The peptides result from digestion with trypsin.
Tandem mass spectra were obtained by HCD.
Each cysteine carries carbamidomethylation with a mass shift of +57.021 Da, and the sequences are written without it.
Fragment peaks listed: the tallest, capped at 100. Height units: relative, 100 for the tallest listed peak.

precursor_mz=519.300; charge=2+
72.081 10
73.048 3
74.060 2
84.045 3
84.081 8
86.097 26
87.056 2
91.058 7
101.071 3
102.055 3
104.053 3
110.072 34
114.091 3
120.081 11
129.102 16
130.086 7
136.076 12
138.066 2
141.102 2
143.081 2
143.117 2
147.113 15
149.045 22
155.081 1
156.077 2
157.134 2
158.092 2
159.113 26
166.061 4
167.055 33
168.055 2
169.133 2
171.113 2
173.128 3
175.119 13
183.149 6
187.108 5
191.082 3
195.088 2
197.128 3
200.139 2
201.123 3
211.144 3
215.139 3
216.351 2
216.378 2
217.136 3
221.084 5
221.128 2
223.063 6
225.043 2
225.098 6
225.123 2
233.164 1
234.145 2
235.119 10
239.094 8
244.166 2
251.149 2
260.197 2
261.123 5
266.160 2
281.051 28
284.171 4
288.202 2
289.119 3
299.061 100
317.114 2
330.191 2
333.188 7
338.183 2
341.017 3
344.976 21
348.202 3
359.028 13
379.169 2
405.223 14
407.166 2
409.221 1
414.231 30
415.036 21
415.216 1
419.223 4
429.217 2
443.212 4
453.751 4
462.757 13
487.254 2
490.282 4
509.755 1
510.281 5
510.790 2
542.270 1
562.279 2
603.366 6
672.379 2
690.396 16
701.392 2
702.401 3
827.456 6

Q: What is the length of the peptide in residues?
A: Its length is 9 residues.

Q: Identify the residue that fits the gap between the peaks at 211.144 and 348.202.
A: The spacing comes out at 137.058. That corresponds to histidine (H), residue mass 137.059.

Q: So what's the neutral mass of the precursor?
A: 1036.585 Da, which is the difference m/z − 1.00728 multiplied by 2.

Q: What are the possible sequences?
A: LPHSLAMIR, very high

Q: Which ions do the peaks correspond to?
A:
86.10,imm L/I
104.05,imm M
110.07,imm H
158.09,y1-NH3
175.12,y1
183.15,a2
211.14,b2
288.20,y2
330.19,b3-H2O
338.18,internal-HSL
348.20,b3
405.22,y7-H2O 2+
409.22,internal-HSLA
414.23,y7 2+
453.75,y8-H2O 2+
462.76,y8 2+
490.28,y4
510.79,precursor-NH3 2+
603.37,y5
672.38,y6-H2O
690.40,y6
827.46,y7